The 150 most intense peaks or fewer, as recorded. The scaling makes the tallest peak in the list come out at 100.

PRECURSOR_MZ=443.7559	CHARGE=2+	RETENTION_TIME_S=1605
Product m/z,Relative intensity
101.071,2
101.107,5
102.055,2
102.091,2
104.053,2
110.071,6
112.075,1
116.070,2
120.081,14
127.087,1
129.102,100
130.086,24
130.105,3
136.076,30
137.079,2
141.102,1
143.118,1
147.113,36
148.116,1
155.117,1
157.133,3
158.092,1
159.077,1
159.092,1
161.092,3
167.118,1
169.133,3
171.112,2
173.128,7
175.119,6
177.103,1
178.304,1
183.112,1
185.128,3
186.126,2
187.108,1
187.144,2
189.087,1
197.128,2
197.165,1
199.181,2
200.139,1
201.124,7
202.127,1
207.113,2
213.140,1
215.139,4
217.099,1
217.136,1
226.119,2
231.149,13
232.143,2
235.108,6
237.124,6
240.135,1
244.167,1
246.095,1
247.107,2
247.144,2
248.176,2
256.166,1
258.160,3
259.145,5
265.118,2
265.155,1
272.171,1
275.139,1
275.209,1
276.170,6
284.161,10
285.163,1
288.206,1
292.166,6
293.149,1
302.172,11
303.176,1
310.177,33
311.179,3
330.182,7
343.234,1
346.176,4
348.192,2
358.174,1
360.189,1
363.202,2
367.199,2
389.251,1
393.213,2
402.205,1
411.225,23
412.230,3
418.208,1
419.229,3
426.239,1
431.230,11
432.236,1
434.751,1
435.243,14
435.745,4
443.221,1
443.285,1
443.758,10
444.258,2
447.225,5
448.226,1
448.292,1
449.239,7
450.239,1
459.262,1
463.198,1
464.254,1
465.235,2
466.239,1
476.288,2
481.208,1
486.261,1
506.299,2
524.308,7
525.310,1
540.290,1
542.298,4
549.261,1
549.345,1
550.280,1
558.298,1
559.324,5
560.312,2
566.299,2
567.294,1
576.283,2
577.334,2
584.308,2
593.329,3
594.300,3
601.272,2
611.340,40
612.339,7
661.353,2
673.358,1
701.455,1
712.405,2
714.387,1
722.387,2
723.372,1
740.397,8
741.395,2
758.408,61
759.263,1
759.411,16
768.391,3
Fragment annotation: 147.113 y1 +K, 310.177 y2 +Y, 411.225 y3 +T, 524.308 y4 +L, 758.408 y6 +AY, 200.139 b2 +KA, 363.202 b3 +Y, 476.288 b4 +L, 577.334 b5 +T, 740.397 b6 +Y, 129.102 y1-H2O, 130.086 y1-NH3, 292.166 y2-H2O, 293.149 y2-NH3, 393.213 y3-H2O, 506.299 y4-H2O, 183.112 b2-NH3, 346.176 b3-NH3, 459.262 b4-NH3, 559.324 b5-H2O, 560.312 b5-NH3, 722.387 b6-H2O, 723.372 b6-NH3, 101.107 a1, 448.292 a4, 712.405 a6, 434.751 prec-H2O^2, 435.243 prec-NH3^2, 443.758 prec^2, 187.144 int(LT-CO), 197.128 int(LT-H2O), 207.113 int(AY-CO), 215.139 int(LT), 235.108 int(AY), 237.124 int(TY-CO), 247.107 int(TY-H2O), 265.118 int(TY), 348.192 int(AYL), 449.239 int(AYLT), 136.076 immonium Y, 130.105 y1-H2O M+1, 137.079 immonium Y M+1, 148.116 y1 M+1, 311.179 y2 M+1, 412.230 y3 M+1, 435.745 prec-NH3^2 M+1, 444.258 prec^2 M+1, 450.239 int(AYLT) M+1, 525.310 y4 M+1, 741.395 b6 M+1, 759.411 y6 M+1
Best hit: KAYLTYK, probability 0.45; or KAYTLYK, probability 0.30; or other, probability 0.25
Precursor neutral mass: 885.497 Da

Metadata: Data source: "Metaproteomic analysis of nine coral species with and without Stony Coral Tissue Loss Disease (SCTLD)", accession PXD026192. Metaproteomic survey of the coral holobiont in nine reef-building coral species sampled as apparently healthy colonies or colonies with Stony Coral Tissue Loss Disease (SCTLD), to find molecular traits of disease progression shared across species. The runs here cover six species. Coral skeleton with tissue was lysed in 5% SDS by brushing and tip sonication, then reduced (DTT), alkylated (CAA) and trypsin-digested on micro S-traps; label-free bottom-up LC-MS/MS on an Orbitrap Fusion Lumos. Digestion of the proteins employed trypsin. Which instrument? Orbitrap Fusion Lumos.